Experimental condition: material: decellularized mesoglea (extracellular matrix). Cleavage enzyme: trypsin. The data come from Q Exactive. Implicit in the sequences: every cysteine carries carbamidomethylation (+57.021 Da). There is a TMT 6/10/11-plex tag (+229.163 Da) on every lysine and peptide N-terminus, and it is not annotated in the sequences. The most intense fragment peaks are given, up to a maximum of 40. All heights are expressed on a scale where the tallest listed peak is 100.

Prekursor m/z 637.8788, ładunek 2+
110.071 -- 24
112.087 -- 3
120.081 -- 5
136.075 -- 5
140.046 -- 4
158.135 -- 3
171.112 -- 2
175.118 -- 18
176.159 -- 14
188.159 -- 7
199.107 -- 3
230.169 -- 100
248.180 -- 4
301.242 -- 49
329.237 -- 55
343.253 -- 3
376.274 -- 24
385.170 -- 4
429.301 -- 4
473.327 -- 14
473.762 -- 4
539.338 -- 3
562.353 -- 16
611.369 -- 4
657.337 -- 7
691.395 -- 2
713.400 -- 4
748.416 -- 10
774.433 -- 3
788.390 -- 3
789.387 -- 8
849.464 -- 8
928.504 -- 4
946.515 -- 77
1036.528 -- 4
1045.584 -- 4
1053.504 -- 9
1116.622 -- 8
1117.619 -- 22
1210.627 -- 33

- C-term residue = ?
  K, lysine.

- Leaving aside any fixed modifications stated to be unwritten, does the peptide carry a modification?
  No, there is none to report.

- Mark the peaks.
  y1 = 376.274, y2 = 562.353, y3 = 691.395, y4 = 748.416, y5 = 849.464, y6 = 946.515, y6^2 = 473.762, b1 = 329.237, b5 = 713.400, y6-H2O = 928.504, a1 = 301.242, int PT-CO = 171.112, int PT = 199.107, int PTGE = 385.170, intact tag = 230.169

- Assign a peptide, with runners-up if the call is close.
  VPTGEWK
Confidence in the match: almost certain